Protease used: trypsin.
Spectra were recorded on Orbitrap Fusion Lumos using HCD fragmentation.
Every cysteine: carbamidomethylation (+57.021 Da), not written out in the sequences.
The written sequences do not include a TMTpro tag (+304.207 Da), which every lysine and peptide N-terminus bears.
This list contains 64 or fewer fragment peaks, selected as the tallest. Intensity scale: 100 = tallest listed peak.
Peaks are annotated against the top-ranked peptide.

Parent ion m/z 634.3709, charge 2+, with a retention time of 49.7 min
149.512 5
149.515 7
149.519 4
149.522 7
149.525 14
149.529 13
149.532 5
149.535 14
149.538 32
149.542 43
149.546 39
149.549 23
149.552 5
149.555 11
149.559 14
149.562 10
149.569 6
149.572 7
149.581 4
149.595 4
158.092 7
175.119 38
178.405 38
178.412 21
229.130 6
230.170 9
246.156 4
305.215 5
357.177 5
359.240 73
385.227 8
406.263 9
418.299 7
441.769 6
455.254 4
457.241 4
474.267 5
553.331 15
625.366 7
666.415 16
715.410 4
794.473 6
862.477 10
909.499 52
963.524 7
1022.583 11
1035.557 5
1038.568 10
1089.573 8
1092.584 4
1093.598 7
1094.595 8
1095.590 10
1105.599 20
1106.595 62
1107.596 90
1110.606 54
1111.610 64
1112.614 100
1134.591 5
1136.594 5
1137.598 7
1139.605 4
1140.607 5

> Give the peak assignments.
175.119: y1 +R
246.156: y2 +A
359.240: y3 +L
474.267: y4 +D
715.410: y6 +LQ
862.477: y7 +F
406.263: b1 +T
553.331: b2 +F
666.415: b3 +L
794.473: b4 +Q
909.499: b5 +D
1022.583: b6 +L
158.092: y1-NH3
229.130: y2-NH3
457.241: y4-NH3
625.366: p-H2O²⁺
357.177: internal-LQD
305.215: intact tag

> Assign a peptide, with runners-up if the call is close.
TFLQDLAR 0.99

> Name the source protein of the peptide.
Etoposide-induced protein 2.4 homolog (EI24, O14681), residues 7 to 14.

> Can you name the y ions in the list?
y1, y2, y3, y4, y6 and y7.

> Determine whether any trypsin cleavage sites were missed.
Zero.

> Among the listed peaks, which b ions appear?
b1, b2, b3, b4, b5 and b6.